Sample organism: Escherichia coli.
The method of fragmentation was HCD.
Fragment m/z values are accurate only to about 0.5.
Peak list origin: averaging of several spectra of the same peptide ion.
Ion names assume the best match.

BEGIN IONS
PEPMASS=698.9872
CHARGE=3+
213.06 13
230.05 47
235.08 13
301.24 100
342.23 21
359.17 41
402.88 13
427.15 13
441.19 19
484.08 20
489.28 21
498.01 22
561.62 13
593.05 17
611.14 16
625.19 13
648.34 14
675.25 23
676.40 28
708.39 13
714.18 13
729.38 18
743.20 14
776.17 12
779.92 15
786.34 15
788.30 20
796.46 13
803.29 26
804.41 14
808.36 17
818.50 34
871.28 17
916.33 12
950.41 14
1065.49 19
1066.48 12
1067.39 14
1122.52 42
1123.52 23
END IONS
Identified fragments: 301.24 is y3 +PGK, 489.28 is y5 +GM, 675.25 is y7 +GE, 803.29 is y8 +Q, 950.41 is y9 +F, 1065.49 is y10 +N[Deamidated], 1122.52 is y11 +G, 230.05 is b2 +DN, 359.17 is b3 +E, 729.38 is b7, 786.34 is y8-NH3, 213.06 is b2-NH3, 441.19 is b4-NH3, 804.41 is y8 isotope, 1066.48 is y10 isotope, 1123.52 is y11 isotope
Potential peptides:
1. DNEVLGTMIGN[Deamidated]FQGEGMPGK (prob. 99%)
Modifications: deamidation on N11; Elemental formula: C88H139N23O32S2; Backbone bonds with an ion: 10 of 19